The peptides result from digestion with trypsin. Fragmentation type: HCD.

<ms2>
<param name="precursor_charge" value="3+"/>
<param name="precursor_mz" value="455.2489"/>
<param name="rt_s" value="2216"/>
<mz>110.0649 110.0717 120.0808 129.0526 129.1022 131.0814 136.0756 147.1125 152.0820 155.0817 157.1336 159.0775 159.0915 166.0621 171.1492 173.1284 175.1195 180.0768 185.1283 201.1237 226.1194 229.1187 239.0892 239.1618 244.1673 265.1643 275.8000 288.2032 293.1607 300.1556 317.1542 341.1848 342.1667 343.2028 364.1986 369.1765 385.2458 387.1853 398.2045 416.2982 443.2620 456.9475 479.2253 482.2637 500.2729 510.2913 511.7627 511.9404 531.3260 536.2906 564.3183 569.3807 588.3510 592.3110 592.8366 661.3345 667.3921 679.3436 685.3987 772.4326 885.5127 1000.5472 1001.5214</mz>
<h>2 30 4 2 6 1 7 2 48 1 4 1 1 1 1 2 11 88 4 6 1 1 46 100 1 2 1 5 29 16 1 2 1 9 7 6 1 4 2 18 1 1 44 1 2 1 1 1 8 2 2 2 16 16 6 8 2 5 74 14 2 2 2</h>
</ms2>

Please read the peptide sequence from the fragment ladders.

The precursor's neutral mass is 1362.725 Da, given m/z 455.2489 and charge 3+.

In the y series, reading runs from the C-terminus and begins at water plus a proton (19.018):
y1 175.1195: +156.1017 = R
y2 288.2032: +113.0837 = L/I
y3 416.2982: +128.0950 = K
y4 531.3260: +115.0278 = D
y5 588.3510: +57.0250 = G
y6 685.3987: +97.0477 = P
y7 772.4326: +87.0339 = S
y8 885.5127: +113.0801 = L/I
y9 1000.5472: +115.0345 = D
Subtracting the last y ion from MH+: 363.18 = an open gap

b series, read from the N-terminus, beginning at a proton (1.007):
b1 180.0768: +179.0695 = H with the terminal +42.01
b2 293.1607: +113.0839 = L/I
b3 364.1986: +71.0379 = A
b4 479.2253: +115.0267 = D
b5 592.3110: +113.0857 = L/I
b6 679.3436: +87.0326 = S

Result: (+42.01)-HIADLSPGDKLR, 1362.726 Da (calculated). Telling L from I takes more than these masses.

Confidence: 99%
Ions assigned:
  180.0768 b1
  685.3987 y6
  152.0820 a1
  479.2253 b4
  110.0717 imm(H)
  293.1607 b2
  416.2982 y3
  592.3110 b5
  300.1556 int(IAD)
  588.3510 y5
  772.4326 y7
  175.1195 y1
  343.2028 y6²⁺
  661.3345 b6-H2O
  531.3260 y4
  364.1986 b3
  201.1237 int(LS)
  592.8366 y11²⁺
  679.3436 b6
  288.2032 y2
  157.1336 int(IA-CO)
  185.1283 int(IA)
  387.1853 int(ADLS)
  536.2906 y10²⁺
  1000.5472 y9
  564.3183 a5
  398.2045 int(PGDK)
  173.1284 int(LS-CO)
  885.5127 y8
  667.3921 y6-H2O
  265.1643 a2
  229.1187 int(DL)
  155.0817 int(PG)
  443.2620 y8²⁺